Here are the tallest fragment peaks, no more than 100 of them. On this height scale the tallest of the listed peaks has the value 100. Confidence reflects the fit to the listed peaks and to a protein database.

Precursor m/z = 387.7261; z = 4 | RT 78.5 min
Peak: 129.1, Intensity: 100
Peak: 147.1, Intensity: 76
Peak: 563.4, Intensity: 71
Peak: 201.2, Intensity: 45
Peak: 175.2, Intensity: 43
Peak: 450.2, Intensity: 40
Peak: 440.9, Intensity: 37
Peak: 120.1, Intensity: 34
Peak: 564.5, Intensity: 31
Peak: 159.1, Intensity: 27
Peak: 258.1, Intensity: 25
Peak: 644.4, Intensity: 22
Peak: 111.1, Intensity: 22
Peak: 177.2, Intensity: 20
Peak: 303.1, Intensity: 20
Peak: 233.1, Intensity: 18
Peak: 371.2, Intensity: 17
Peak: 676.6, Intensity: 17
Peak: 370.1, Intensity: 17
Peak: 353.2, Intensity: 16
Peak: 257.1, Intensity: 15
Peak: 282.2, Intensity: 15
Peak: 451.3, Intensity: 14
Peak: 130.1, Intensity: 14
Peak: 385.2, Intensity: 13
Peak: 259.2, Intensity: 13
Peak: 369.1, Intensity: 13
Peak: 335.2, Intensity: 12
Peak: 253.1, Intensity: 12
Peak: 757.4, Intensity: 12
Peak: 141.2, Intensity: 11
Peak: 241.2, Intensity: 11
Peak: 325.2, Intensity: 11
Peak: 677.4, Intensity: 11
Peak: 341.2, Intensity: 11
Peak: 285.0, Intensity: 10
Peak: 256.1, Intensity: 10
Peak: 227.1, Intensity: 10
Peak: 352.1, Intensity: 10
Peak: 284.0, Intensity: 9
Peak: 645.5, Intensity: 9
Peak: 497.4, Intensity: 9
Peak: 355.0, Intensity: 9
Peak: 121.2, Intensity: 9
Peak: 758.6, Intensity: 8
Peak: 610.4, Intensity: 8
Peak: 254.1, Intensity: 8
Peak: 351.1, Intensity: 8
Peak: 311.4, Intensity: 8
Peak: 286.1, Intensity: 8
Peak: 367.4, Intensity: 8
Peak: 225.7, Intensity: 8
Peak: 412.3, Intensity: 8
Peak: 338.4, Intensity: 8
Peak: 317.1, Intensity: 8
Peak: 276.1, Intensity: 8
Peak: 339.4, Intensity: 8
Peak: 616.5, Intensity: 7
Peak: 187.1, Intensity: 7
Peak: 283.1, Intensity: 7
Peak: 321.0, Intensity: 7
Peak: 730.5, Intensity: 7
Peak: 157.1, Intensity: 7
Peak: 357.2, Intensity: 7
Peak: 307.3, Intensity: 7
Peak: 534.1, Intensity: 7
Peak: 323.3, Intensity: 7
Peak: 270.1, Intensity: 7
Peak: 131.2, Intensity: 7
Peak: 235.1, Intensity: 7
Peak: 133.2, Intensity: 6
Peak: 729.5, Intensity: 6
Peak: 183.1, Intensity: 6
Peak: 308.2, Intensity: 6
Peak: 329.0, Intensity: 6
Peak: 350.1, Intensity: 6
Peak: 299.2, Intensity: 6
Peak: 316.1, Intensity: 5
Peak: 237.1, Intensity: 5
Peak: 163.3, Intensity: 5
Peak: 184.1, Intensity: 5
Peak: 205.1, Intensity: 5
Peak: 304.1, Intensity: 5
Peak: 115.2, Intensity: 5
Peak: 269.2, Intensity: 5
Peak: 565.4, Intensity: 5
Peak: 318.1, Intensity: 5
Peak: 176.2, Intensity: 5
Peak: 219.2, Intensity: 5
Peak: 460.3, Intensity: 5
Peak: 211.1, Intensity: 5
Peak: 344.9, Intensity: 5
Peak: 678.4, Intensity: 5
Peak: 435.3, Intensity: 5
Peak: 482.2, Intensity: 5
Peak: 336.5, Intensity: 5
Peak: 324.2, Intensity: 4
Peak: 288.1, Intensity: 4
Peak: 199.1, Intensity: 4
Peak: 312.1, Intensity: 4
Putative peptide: DLRPWGFILFKR, 99%
Elemental formula: C76H114N20O15
Calculated monoisotopic mass: 1546.8773 Da
Bond coverage: 9 of 11
Residues the ladder does not order: D1-R3
Assignments:
120.1,imm. F
159.1,imm. W
175.2,y1
201.2,a2
225.7,y3 2+
282.2,y4 2+
303.1,y2
357.2,a3
385.2,b3
412.3,y6 2+
440.9,y7 2+
450.2,y3
451.3,y3 13C
482.2,b4
563.4,y4
564.5,y4 13C
676.6,y5

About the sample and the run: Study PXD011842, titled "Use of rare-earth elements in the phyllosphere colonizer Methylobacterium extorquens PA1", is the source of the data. This sample is of Methylorubrum extorquens PA1 origin. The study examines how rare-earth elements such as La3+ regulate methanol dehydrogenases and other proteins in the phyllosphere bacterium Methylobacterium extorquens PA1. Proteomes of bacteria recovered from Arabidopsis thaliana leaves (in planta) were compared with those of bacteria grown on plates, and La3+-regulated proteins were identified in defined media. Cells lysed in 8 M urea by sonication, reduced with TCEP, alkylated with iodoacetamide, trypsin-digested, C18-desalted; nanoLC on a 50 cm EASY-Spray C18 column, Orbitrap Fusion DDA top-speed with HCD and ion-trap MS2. The digesting enzyme was trypsin. Note that the data were acquired on Orbitrap Fusion with HCD fragmentation. Low-resolution MS/MS; allow 0.5 m/z on fragment masses.